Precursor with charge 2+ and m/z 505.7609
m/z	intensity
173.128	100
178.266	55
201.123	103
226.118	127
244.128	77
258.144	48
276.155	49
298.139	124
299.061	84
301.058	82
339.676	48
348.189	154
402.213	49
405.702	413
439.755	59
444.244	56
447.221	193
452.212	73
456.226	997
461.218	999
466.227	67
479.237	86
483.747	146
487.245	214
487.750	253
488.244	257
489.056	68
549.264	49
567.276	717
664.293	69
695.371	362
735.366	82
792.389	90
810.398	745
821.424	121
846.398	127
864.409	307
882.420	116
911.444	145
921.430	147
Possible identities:
  VTDKGSFEK - secure
Modifications: none
Calculated monoisotopic mass: 1009.5080 Da
Bonds covered: 6 of 8
Neutral mass: 1009.507 Da
Residues whose order the peaks leave open: G5-F7
Fragment ions: {"a(2)+": 173.128, "b(2)+": 201.123, "internal-DK": 244.128, "y(2)-H2O+": 258.144, "y(2)+": 276.155, "b(3)-H2O+": 298.139, "y(6)-NH3++": 339.676, "y(6)++": 348.189, "y(7)++": 405.702, "b(4)+": 444.244, "y(8)-H2O++": 447.221, "y(8)++": 456.226, "y(5)-H2O+": 549.264, "y(5)+": 567.276, "y(6)+": 695.371, "b(7)+": 735.366, "y(7)-H2O+": 792.389, "y(7)+": 810.398, "b(8)-H2O+": 846.398, "b(8)+": 864.409, "y(8)+": 911.444}

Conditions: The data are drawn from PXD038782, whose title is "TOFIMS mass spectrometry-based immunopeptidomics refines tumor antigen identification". The sample comes from Homo sapiens. Sample details: extract: HLA ligand immunoaffinity purification; method: Orbitrap Fusion Lumos DDA. Enzyme: none (no digestion step). Frag. method: CID.